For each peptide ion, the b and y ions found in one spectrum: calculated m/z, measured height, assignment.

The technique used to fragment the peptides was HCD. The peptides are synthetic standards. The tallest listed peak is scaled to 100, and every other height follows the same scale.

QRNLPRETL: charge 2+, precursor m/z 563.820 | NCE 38
132.102 21 y1
233.150 24 y2
256.651 5 b4^2+
285.167 19 b2
383.228 33 b6^2+
399.210 17 b3
447.749 21 b7^2+
498.273 45 b8^2+
499.791 10 y8^2+
512.294 62 b4
518.293 7 y4
609.347 5 b5
615.346 100 y5
728.430 26 y6
842.473 71 y7

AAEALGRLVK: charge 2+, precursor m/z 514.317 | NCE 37
143.081 79 b2
147.113 26 y1
246.181 8 y2
272.124 54 b3
335.188 6 b7^2+
343.161 19 b4
343.240 5 y6^2+
359.265 4 y3
378.758 15 y7^2+
443.279 16 y8^2+
478.798 13 y9^2+
515.366 3 y4
572.388 78 y5
669.368 18 b7
685.472 74 y6
756.509 100 y7
782.452 18 b8
881.520 11 b9
885.552 59 y8
956.589 7 y9

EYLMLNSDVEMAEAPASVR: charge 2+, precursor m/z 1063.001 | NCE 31
175.119 17 y1
274.187 7 y2
293.113 99 b2
361.219 7 y3
406.197 100 b3
432.257 3 y4
529.309 93 y5
537.238 20 b4
600.346 80 y6
650.322 8 b5
729.389 38 y7
764.365 3 b6
800.426 47 y8
851.397 2 b7
931.467 51 y9
1060.509 72 y10
1159.578 47 y11
1274.604 35 y12
1361.637 64 y13
1475.679 92 y14
1588.764 53 y15
1719.804 18 y16
1832.888 3 y17

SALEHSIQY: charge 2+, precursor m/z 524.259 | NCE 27
159.076 37 b2
182.081 100 y1
272.160 7 b3
310.140 16 y2
313.151 4 b6^2+
369.693 9 b7^2+
433.722 13 b8^2+
538.262 15 b5
625.294 35 b6
738.378 60 b7
776.357 6 y6
866.437 90 b8
889.441 21 y7

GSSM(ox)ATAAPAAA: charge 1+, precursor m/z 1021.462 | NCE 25
329.182 40 y4
379.128 1 b4
400.219 32 y5
450.165 6 b5
471.256 4 y6
551.213 6 b6
572.304 4 y7
622.250 25 b7
693.287 100 b8
790.340 6 b9
861.377 16 b10
932.414 22 b11

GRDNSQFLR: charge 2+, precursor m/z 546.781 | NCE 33
175.119 100 y1
214.130 10 b2
288.203 12 y2
329.157 21 b3
329.649 7 b6^2+
403.183 5 b7^2+
435.271 16 y3
443.200 6 b4
459.725 2 b8^2+
518.270 7 y8^2+
530.232 10 b5
563.330 14 y4
650.362 21 y5
658.290 41 b6
764.405 43 y6
805.359 53 b7
879.432 62 y7
918.443 38 b8

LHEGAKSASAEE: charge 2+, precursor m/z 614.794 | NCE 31
148.060 15 y1
251.150 100 b2
277.103 9 y2
348.140 5 y3
380.193 33 b3
435.172 3 y4
437.214 4 b4
508.251 10 b5
541.267 24 b11^2+
558.252 62 y11^2+
636.346 4 b6
794.416 5 b8
849.395 28 y9
881.448 7 b9
952.485 12 b10
978.437 53 y10
1081.527 9 b11

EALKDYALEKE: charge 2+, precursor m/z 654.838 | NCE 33
148.060 10 y1
201.087 13 b2
276.155 100 y2
314.171 25 b3
405.198 22 y3
442.266 4 b4
498.256 12 y8^2+
518.282 12 y4
554.798 8 y9^2+
557.293 36 b5
581.311 3 b10^2+
589.319 8 y5
590.316 19 y10^2+
720.356 42 b6
752.383 14 y6
791.393 18 b7
867.409 27 y7
904.477 13 b8
995.504 24 y8
1033.520 10 b9
1108.589 5 y9
1179.626 2 y10